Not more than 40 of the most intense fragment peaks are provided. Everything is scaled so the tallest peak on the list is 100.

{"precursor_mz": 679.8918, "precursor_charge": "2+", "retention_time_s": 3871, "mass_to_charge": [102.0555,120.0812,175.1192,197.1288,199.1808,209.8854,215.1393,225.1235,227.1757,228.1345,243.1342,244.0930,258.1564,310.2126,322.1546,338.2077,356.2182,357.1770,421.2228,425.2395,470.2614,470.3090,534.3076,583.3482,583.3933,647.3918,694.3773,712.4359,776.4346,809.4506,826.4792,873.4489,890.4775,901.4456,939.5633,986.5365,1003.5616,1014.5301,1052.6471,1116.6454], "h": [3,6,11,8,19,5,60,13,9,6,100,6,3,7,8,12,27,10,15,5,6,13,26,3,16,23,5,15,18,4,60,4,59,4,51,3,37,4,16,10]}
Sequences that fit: {"ELIINEILVM[+15.9949]R": "secure, 99%"}
Calculated mass: 1357.7639 Da | Backbone bonds with an ion: 9 of 10 | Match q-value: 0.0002 | Precursor neutral mass: 1357.769 Da | Order not fixed by the main ion series: E1-L2
Peak labels:
102.0555 → a_1
175.1192 → y_1
199.1808 → int(LI-CO)
215.1393 → a_2
225.1235 → b_2-H2O
227.1757 → int(LI)
228.1345 → int(IN)
243.1342 → b_2
244.0930 → int(NE)
258.1564 → y_2-CH4SO
322.1546 → y_2
338.2077 → b_3-H2O
356.2182 → b_3
357.1770 → int(INE)
421.2228 → y_3
470.2614 → int(IINE)
470.3090 → y_4-CH4SO
534.3076 → y_4
583.3482 → b_5
583.3933 → y_5-CH4SO
647.3918 → y_5
694.3773 → b_6-H2O
712.4359 → y_6-CH4SO
776.4346 → y_6
826.4792 → y_7-CH4SO
873.4489 → y_7-NH3
890.4775 → y_7
939.5633 → y_8-CH4SO
986.5365 → y_8-NH3
1003.5616 → y_8
1052.6471 → y_9-CH4SO
1116.6454 → y_9

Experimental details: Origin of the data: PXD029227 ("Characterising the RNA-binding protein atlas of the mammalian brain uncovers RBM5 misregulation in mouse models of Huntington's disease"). Source organism: Mus musculus. Sample details: material: brain hemisphere dissociated cells; genotype: wild type (R6/2 littermate); treatment: UV cross-linked (254 nm); extract: oligo(dT) pull-down of RNA-bound peptides; method: Q Exactive HF, C18 nanoLC, DDA. The digest was prepared with trypsin. The method of fragmentation was HCD.